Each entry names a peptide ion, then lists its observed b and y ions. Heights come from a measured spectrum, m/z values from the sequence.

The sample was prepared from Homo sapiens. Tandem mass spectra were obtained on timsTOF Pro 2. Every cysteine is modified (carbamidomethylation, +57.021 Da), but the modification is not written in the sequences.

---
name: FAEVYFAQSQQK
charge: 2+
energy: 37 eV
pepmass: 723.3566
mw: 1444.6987
mass: [219.113,275.171,348.155,403.230,447.224,490.262,610.287,618.321,689.358,836.426,956.451,999.489,1043.483,1098.558,1227.600,1298.638,1299.600]
I: [314,175,999,401,262,547,292,306,387,284,190,773,73,160,80,80,146]
ion: ["b2","y2","b3","y3","b4","y4","b5","y5","y6","y7","b8","y8","b9","y9","y10","y11","b11"]

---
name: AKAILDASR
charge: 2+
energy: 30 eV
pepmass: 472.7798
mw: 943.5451
mass: [271.176,333.188,448.215,561.299,674.383,683.409,745.420,873.515]
I: [228,351,432,623,222,321,999,130]
ion: ["b3","y3","y4","y5","y6","b7","y7","y8"]

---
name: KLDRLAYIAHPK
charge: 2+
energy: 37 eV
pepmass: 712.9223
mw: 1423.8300
mass: [244.166,381.224,452.262,513.314,565.346,697.436,912.530,973.583,1044.620,1181.679,1183.658,1296.742]
I: [999,448,115,700,402,356,138,299,138,574,356,126]
ion: ["y2","y3","y4","b4","y5","b6","y8","b8","b9","b10","y10","y11"]

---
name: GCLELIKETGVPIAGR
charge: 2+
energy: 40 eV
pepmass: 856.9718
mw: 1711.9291
mass: [218.059,303.178,331.143,460.186,513.314,573.270,669.404,686.354,770.452,899.495,943.492,1027.589,1044.539,1140.674,1200.629,1253.758]
I: [819,606,868,999,639,982,377,672,328,393,360,557,410,360,655,180]
ion: ["b2","y3","b3","b4","y5","b5","y7","b6","y8","y9","b8","y10","b9","y11","b11","y12"]

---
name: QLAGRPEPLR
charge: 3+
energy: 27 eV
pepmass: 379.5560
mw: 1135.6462
mass: [306.179,384.230,385.256,412.741,448.259,504.801,526.310,611.351]
I: [729,719,679,230,999,689,380,849]
ion: ["y5^2","y6^2","y3","y7^2","y8^2","y9^2","b5","y5"]

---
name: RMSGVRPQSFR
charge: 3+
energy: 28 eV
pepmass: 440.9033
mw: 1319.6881
mass: [375.181,409.219,432.202,445.254,500.261,531.271,537.278,582.801,634.331]
I: [436,926,999,654,636,854,872,963,799]
ion: ["b3","y3","b4","y7^2","b9^2","b5","y4","y10^2","y5"]

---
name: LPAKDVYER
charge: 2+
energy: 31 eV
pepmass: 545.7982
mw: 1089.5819
mass: [282.181,304.162,410.276,467.225,525.303,566.293,681.320,787.435,809.415,880.452,977.505]
I: [297,356,221,362,200,599,999,113,59,340,140]
ion: ["b3","y2","b4","y3","b5","y4","y5","b7","y6","y7","y8"]

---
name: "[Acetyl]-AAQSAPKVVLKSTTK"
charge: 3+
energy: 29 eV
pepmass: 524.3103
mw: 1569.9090
mass: [248.160,313.151,349.208,388.747,400.183,436.240,438.282,447.756,502.329,550.856,564.335,586.374,629.890,662.385,677.419,693.919,696.367,729.438,776.488,795.436,875.556,1003.651,1100.704,1258.773]
I: [706,320,932,519,693,773,506,453,293,999,506,733,999,293,972,733,146,813,759,133,360,786,626,146]
ion: ["y2","b3","y3","y7^2","b4","y4","y8^2","b9^2","y9^2","y10^2","y5","y11^2","y12^2","b13^2","y6","y13^2","b7","y14^2","y7","b8","y8","y9","y10","y12"]

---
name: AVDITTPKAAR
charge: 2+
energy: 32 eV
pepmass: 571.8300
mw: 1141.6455
mass: [286.140,399.224,542.341,643.389,744.436,972.547]
I: [305,610,820,999,515,252]
ion: ["b3","b4","y5","y6","y7","y9"]

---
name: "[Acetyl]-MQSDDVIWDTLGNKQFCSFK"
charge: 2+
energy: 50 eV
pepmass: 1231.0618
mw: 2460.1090
mass: [302.117,381.213,541.244,718.271,816.371,831.355,1115.530,1329.662,1444.689]
I: [999,833,183,716,400,533,599,216,216]
ion: ["b2","y3","y4","b6","y6","b7","y9","y11","y12"]

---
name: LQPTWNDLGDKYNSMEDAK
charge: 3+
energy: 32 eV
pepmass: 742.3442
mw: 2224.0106
mass: [218.150,242.150,333.177,462.219,600.764,680.292,685.816,743.330,794.335,800.351,816.886,893.391,943.915,957.398,992.441,1085.493,1257.542,1370.626,1485.653]
I: [161,233,138,143,82,118,218,166,56,133,26,146,87,56,999,59,51,26,28]
ion: ["y2","b2","y3","y4","y10^2","y6","y12^2","y13^2","y7","y14^2","b14^2","y15^2","y16^2","y8","y17^2","y9","y11","y12","y13"]

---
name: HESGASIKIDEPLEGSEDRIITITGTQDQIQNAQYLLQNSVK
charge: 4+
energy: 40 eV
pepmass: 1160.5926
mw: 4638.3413
mass: [333.213,447.256,546.806,575.315,688.399,759.917,801.483,964.546,1075.048,1092.605,1139.072,1163.642,1182.114,1246.137,1277.685,1405.743,1497.239]
I: [159,999,739,319,536,521,304,449,478,145,420,608,362,362,449,550,290]
ion: ["y3","y4","y9^2","y5","y6","y13^2","y7","y8","y19^2","y9","b21^2","y10","y21^2","b23^2","y11","y12","b28^2"]